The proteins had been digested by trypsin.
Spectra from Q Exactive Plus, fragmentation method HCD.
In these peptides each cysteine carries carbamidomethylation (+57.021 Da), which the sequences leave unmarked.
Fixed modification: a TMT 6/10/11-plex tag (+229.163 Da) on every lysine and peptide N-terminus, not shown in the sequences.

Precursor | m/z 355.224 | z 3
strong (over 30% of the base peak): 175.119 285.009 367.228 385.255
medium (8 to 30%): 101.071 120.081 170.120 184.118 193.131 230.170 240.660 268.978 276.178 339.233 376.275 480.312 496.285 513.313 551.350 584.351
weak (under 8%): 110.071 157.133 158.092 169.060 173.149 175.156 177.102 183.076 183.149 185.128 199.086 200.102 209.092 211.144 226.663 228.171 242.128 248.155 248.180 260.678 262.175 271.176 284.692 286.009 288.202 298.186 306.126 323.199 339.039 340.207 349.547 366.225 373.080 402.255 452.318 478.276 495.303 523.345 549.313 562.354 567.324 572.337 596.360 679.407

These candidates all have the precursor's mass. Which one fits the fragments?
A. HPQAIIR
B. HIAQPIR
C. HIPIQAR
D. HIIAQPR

B, peptide HIAQPIR. Matched b and y ions per candidate: 4 for A, 14 for B, 6 for C and 6 for D.

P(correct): 0.99
Peak assignments: 175.119 -> y1 | 288.202 -> y2 | 385.255 -> y3 | 193.131 -> y3++ | 513.313 -> y4 | 584.351 -> y5 | 367.228 -> b1 | 184.118 -> b1++ | 480.312 -> b2 | 240.660 -> b2++ | 551.350 -> b3 | 276.178 -> b3++ | 679.407 -> b4 | 340.207 -> b4++ | 158.092 -> y1-NH3 | 271.176 -> y2-NH3 | 495.303 -> y4-H2O | 496.285 -> y4-NH3 | 567.324 -> y5-NH3 | 339.233 -> a1 | 452.318 -> a2 | 349.547 -> prec-NH3+++ | 157.133 -> internal IA-CO | 183.149 -> internal PI-CO | 185.128 -> internal IA | 200.102 -> internal AQ | 211.144 -> internal PI | 101.071 -> immonium Q | 110.071 -> immonium H | 230.170 -> cleaved tag